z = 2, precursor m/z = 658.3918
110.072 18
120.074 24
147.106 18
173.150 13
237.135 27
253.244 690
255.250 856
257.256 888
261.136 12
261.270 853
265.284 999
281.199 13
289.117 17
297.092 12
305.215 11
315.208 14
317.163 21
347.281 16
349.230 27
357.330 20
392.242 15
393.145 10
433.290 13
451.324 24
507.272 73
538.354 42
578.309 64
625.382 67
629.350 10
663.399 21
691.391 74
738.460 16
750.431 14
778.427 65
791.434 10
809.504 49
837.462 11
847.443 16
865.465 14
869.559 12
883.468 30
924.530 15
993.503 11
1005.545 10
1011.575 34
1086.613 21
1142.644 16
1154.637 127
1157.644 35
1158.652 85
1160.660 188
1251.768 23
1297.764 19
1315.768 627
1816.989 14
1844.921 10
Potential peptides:
  (tmtpro)-SDALSSK(tmtpro) [fairly confident, 90%]
Mods: a TMTpro tag on the N-terminus and a TMTpro tag on K7; Chemical formula: C44[13C]14H100N10[15N]4O19; Explained intensity: 19%; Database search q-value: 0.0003
What each peak is: 305.215 -> cleaved tag, 392.242 -> b1, 451.324 -> y1, 507.272 -> b2, 538.354 -> y2, 578.309 -> b3, 625.382 -> y3, 663.399 -> a4, 691.391 -> b4, 738.460 -> y4, 750.431 -> a5, 778.427 -> b5, 809.504 -> y5, 837.462 -> a6, 847.443 -> b6-H2O, 865.465 -> b6, 924.530 -> y6, 1315.768 -> parent

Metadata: Sample source (organism): Cricetulus griseus. Experimental condition: run type: fraction series; strain: CHO-K1 GS; material: cells; extract: tryptic peptides, high pH reversed-phase fraction; fraction: fraction 2. Protease: trypsin. Acquisition instrument: timsTOF Pro.